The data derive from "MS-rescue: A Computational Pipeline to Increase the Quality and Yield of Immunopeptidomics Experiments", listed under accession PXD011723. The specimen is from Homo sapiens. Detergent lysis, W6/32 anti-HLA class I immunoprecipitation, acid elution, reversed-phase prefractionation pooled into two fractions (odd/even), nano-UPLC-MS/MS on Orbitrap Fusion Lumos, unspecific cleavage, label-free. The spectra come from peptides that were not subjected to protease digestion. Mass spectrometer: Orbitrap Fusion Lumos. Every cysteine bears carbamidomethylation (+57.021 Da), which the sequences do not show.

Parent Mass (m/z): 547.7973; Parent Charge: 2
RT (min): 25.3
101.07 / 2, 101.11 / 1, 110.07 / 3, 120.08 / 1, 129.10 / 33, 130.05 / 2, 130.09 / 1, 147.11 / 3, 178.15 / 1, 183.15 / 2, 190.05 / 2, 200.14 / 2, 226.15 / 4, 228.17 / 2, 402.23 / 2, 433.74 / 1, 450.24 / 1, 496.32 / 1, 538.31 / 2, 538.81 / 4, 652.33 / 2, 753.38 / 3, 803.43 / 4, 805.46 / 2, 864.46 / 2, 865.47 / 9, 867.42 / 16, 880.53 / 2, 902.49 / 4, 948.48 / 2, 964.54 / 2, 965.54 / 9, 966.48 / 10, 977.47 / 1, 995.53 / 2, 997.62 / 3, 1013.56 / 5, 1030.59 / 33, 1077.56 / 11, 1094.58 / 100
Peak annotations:
y1	147.11
y6	652.33
y7	753.38
y8	867.42
y9	966.48
b2	228.17
b9	948.48
y1-H2O	129.10
y1-NH3	130.09
y8-CH4SO	803.43
y9-CH4SO	902.49
a1	101.11
ID: KVNTGLM[Oxidation]TSK
ID confidence: 80%
Other candidates: VKNTSLSMSK 10%